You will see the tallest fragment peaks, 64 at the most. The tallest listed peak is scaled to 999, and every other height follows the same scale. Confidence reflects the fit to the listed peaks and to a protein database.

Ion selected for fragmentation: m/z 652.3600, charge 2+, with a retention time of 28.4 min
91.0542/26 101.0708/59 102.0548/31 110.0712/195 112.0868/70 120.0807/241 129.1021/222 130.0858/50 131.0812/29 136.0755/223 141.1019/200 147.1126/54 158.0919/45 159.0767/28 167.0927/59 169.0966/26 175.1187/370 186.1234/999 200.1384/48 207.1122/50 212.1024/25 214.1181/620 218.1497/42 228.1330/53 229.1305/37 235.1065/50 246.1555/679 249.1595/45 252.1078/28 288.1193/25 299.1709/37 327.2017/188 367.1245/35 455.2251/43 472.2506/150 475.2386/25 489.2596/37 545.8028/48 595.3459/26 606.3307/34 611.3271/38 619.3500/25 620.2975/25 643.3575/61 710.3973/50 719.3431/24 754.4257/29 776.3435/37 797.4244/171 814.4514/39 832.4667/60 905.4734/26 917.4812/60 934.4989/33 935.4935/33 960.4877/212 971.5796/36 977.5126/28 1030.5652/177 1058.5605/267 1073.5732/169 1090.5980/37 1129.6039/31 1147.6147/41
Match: (+57.02)-GVLYSVRPEAR (75%) / anything else (25%)
Fragment assignments: 186.1234 -> a2 | 246.1555 -> y2 | 214.1181 -> b2 | 175.1187 -> y1 | 1058.5605 -> b9 | 136.0755 -> immonium Y | 960.4877 -> y8-NH3 | 327.2017 -> b3 | 1030.5652 -> a9 | 797.4244 -> y7-NH3 | 1073.5732 -> y9-NH3 | 472.2506 -> y4 | 112.0868 -> immonium R-NH3 | 643.3575 -> parent-H2O 2+ | 832.4667 -> b7 | 710.3973 -> y6-NH3 | 545.8028 -> y9 2+ | 158.0919 -> y1-NH3 | 455.2251 -> y4-NH3 | 814.4514 -> y7 | 611.3271 -> y5-NH3 | 229.1305 -> y2-NH3 | 1090.5980 -> y9 | 489.2596 -> y8 2+ | 1129.6039 -> b10 | 102.0548 -> immonium E | 977.5126 -> y8

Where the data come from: The sample comes from Escherichia coli. Peptides were produced with trypsin as the protease. Mass spectrometer Q Exactive, fragmentation HCD.